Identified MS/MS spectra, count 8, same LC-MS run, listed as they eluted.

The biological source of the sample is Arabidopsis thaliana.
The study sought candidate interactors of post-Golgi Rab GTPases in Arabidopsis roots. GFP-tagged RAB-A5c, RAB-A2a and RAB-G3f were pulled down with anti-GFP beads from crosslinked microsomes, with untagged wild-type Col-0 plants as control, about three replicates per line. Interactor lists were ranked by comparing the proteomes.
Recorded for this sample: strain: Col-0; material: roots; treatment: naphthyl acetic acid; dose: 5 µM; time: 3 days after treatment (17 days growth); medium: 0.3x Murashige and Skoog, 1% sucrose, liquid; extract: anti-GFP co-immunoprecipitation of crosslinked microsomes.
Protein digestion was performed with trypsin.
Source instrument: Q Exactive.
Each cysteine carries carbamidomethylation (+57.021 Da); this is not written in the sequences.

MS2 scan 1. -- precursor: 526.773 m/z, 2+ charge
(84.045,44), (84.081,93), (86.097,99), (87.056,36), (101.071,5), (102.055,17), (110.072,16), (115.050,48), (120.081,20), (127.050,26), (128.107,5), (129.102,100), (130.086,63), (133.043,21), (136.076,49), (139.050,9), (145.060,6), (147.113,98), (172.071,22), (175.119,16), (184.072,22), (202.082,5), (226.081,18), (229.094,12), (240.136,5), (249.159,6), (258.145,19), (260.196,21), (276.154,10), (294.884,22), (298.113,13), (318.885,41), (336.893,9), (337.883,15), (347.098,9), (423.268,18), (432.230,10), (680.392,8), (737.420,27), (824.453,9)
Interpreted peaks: 147.113 y1, 260.196 y2, 423.268 y3, 680.392 y6, 737.420 y7, 824.453 y8, 115.050 b2, 172.071 b3, 229.094 b4, 129.102 y1-H2O, 130.086 y1-NH3, 432.230 y9-H2O 2+, 298.113 b5-H2O, 87.056 a2, 127.050 internal GS-H2O, 145.060 internal GS, 184.072 internal GGS-H2O, 202.082 internal GGS, 240.136 internal GSI-H2O, 258.145 internal GSI, 84.081 immonium K-NH3, 86.097 immonium L/I, 136.076 immonium Y
Putative peptide: GGGGSGGSIYIK (99%)
Molecular formula: C45H73N13O16
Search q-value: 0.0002
Observed mass: 1051.531 Da

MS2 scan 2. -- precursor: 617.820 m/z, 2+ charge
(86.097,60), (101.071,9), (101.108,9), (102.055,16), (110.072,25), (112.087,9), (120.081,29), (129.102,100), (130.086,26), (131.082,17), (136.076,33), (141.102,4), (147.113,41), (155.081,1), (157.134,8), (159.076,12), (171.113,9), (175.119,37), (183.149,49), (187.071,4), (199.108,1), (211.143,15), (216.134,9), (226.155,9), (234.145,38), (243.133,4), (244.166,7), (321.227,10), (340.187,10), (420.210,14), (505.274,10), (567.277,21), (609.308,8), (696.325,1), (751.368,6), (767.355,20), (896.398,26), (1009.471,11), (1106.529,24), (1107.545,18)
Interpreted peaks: 147.113 y1, 234.145 y2, 420.210 y4, 567.277 y5, 696.325 y6, 767.355 y7, 896.398 y8, 1106.529 y10, 226.155 b2, 129.102 y1-H2O, 130.086 y1-NH3, 216.134 y2-H2O, 321.227 b3-H2O, 101.108 a1, 609.308 precursor-NH3 2+, 159.076 internal GE-CO, 183.149 internal PI-CO, 187.071 internal GE, 211.143 internal PI, 243.133 internal IE, 340.187 internal PIE, 86.097 immonium L/I, 102.055 immonium E, 120.081 immonium F
Putative peptide: KPIEAEFGESK (99%)
Molecular formula: C55H87N13O19
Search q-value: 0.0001
Observed mass: 1233.625 Da

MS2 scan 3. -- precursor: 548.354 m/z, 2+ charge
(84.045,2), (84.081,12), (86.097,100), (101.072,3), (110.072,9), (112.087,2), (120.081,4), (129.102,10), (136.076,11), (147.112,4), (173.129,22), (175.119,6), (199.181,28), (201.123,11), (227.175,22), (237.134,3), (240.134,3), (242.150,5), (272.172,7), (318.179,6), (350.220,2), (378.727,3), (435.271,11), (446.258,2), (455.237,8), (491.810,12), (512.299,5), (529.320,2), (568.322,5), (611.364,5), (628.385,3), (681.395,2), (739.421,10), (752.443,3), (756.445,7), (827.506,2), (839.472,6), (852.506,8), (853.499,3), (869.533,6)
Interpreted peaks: 175.119 y1, 272.172 y2, 529.320 y4, 628.385 y5, 756.445 y6, 378.727 y6 2+, 869.533 y7, 435.271 y7 2+, 491.810 y8 2+, 227.175 b2, 512.299 y4-NH3, 611.364 y5-NH3, 739.421 y6-NH3, 852.506 y7-NH3, 199.181 a2, 173.129 internal VT-CO, 201.123 internal VT, 242.150 internal LQ, 84.045 immonium Q-NH3, 86.097 immonium L/I, 101.072 immonium Q, 112.087 immonium R-NH3
Putative peptide: ILLQVTRPR (99%)
Molecular formula: C49H90N16O12
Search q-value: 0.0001
Observed mass: 1094.693 Da
Probable co-eluting peptide: GSLSAILHGNK [z=2] - 147.112 y1, 318.179 y3, 455.237 y4, 568.322 y5, 752.443 y7, 839.472 y8

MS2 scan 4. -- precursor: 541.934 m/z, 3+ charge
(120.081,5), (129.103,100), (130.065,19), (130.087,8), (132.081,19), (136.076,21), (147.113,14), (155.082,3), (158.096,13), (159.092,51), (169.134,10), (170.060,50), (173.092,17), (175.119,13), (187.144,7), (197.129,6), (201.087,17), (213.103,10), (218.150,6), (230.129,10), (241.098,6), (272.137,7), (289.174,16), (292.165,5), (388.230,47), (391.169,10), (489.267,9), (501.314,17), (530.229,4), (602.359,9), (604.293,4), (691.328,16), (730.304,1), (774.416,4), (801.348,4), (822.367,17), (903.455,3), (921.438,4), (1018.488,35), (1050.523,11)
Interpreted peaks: 147.113 y1, 218.150 y2, 489.267 y5, 604.293 y6, 691.328 y7, 822.367 y8, 921.438 y9, 1018.488 y10, 129.103 y1-H2O, 130.087 y1-NH3, 230.129 a2, 530.229 internal PVMSD, 136.076 immonium Y, 159.092 immonium W
Putative peptide: WAGYKPVMSDAEAAK (99%)
Molecular formula: C73H110N18O22S
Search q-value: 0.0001
Observed mass: 1622.780 Da

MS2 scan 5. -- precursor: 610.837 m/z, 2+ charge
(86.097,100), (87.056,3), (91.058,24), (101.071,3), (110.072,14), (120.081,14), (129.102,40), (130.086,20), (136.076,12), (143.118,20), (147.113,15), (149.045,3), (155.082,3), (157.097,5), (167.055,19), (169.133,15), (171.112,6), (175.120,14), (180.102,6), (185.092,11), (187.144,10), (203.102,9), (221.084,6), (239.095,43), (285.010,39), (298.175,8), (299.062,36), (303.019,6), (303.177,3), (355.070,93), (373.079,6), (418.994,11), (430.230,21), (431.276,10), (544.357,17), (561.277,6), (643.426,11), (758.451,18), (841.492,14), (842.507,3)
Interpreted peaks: 147.113 y1, 431.276 y4, 544.357 y5, 643.426 y6, 758.451 y7, 203.102 b2, 129.102 y1-H2O, 130.086 y1-NH3, 841.492 y8-CH4SO, 185.092 b2-H2O, 298.175 b3-H2O, 86.097 immonium L/I
Putative peptide: TTLM(ox)DVLAGRK (99%)
Molecular formula: C51H93N15O17S
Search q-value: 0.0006
Observed mass: 1219.659 Da

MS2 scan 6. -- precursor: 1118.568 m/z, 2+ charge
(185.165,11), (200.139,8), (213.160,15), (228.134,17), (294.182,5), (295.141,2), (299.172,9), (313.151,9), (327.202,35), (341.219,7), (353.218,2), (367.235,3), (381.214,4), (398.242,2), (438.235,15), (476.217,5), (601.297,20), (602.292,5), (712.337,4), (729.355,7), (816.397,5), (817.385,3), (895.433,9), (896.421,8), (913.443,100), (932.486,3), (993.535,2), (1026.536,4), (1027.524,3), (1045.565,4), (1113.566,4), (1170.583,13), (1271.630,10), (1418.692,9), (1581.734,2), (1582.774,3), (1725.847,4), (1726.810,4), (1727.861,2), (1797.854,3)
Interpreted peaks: 294.182 y2, 381.214 y3, 438.235 y4, 601.297 y5, 729.355 y6, 816.397 y7, 913.443 y8, 1026.536 y9, 1113.566 y10, 1170.583 y11, 1271.630 y12, 1418.692 y13, 213.160 b2, 327.202 b3, 712.337 y6-NH3, 895.433 y8-H2O, 896.421 y8-NH3, 185.165 a2, 200.139 internal LN-CO, 228.134 internal LN, 295.141 internal PSQ-H2O, 299.172 internal NLA, 313.151 internal PSQ, 341.219 internal LNL, 476.217 internal PSQY
Putative peptide: VLNLAGSYFTGSIPSQYGSFK (99%)
Molecular formula: C104H154N24O31
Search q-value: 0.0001
Observed mass: 2235.121 Da

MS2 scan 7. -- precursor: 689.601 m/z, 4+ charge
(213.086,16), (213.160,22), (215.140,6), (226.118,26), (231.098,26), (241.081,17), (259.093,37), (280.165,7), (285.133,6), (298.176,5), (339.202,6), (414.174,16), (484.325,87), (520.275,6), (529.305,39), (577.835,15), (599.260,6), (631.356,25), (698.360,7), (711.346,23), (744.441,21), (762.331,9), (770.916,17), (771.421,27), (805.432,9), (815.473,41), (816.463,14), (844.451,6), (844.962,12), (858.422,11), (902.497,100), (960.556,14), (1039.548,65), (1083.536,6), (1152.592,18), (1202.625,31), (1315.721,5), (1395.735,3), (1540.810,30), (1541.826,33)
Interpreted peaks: 631.356 y5, 744.441 y6, 815.473 y7, 902.497 y8, 1039.548 y9, 520.275 y9 2+, 1202.625 y10, 1315.721 y11, 1540.810 y13, 770.916 y13 2+, 844.451 y14 2+, 259.093 b2, 241.081 b2-H2O, 231.098 a2, 226.118 internal PQ, 280.165 internal PSL-H2O, 285.133 internal HF, 298.176 internal PSL, 339.202 internal PQI, 711.346 internal PSLFEH, 771.421 y13 2+ isotope, 1541.826 y13 isotope
Putative peptide: EEVPSLFEHFPQIYHSALSQQLR (90%)
Molecular formula: C126H187N33O37
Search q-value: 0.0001
Observed mass: 2754.375 Da

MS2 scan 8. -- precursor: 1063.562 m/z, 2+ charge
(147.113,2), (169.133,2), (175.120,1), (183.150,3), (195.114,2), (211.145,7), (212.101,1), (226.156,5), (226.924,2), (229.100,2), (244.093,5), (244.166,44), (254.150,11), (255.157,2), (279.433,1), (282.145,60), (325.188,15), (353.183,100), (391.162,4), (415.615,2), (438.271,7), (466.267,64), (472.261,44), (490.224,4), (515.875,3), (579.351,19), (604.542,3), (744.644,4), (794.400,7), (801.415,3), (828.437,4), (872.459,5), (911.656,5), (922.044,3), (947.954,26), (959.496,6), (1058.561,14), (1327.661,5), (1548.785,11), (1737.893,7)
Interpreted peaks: 147.113 y1, 244.166 y2, 472.261 y4, 801.415 y7, 872.459 y8, 959.496 y9, 1058.561 y10, 282.145 b3, 353.183 b4, 466.267 b5, 579.351 b6, 226.156 y2-H2O, 254.150 a3, 325.188 a4, 438.271 a5, 183.150 internal LP-CO, 211.145 internal LP, 229.100 internal PM, 244.093 internal DQ, 391.162 internal FDQ
Putative peptide: (pyro)-QAVALIFDQVVSAESLPMPK (99%)
Molecular formula: C97H156N22O29S
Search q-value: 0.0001
Observed mass: 2125.109 Da